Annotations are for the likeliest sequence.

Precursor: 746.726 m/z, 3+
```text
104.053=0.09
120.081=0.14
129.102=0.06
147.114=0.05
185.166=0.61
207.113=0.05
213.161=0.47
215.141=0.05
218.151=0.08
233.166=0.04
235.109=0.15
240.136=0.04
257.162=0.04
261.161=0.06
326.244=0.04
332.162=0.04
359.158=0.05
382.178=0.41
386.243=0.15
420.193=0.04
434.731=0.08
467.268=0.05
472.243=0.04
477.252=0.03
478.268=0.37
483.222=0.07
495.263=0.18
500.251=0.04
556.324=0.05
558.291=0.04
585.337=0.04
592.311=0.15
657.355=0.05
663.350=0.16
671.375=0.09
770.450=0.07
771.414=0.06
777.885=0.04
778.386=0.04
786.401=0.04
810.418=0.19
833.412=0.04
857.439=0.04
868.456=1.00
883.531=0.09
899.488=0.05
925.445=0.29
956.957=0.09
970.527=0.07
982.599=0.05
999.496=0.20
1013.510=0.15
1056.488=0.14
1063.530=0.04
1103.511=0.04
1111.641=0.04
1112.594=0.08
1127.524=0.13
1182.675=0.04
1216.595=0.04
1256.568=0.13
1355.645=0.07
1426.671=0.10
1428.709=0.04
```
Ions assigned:
m/z 147.114: y1+
m/z 218.151: y2+
m/z 478.268: y4+
m/z 592.311: y5+
m/z 663.350: y6+
m/z 810.418: y7+
m/z 925.445: y8+
m/z 1056.488: y9+
m/z 1127.524: y10+
m/z 1256.568: y11+
m/z 1355.645: y12+
m/z 1426.671: y13+
m/z 777.885: y14++
m/z 956.957: y17++
m/z 1013.510: y18++
m/z 213.161: b2+
m/z 326.244: b3+
m/z 883.531: b8+
m/z 982.599: b9+
m/z 1111.641: b10+
m/z 1182.675: b11+
m/z 129.102: y1-H2O+
m/z 833.412: y15-NH3++
m/z 185.166: a2+
m/z 215.141: IT internal
m/z 257.162: QK internal
m/z 332.162: PYA internal
m/z 359.158: TEQ internal
m/z 472.243: ITEQ internal
m/z 104.053: immonium M
m/z 120.081: immonium F
m/z 778.386: y14++ M+1
Leading candidate: IVITEQKAVEAMDFANPYAK, 99%
Molecular formula: C101H160N24O31S | Protein match: F420-dependent methylenetetrahydromethanopterin dehydrogenase (mtd, Q6M099) | Protein's organism: Methanococcus maripaludis | Measured neutral mass: 2237.156 Da | Stretches of unproven order: I1-V2, T4-Q6, P17-Y18
Probable co-eluting peptide: SFFLMPGEAQPAAK (2+, m/z 747.38): b2+ 235.109, b3+ 382.178, y4+ 386.243, b4+ 495.263, y6+ 585.337, y9+ 868.456, y10+ 999.496

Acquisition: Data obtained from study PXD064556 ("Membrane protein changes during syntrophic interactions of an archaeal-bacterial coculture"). Species listed for the study: Nitratidesulfovibrio vulgaris str. Hildenborough and Methanococcus maripaludis S2. The sample: material: whole cells; medium: CCMA medium, anaerobic, 37 °C; time: stationary phase. Digested with trypsin. Mass spectrometer Orbitrap Exploris 480, fragmentation HCD.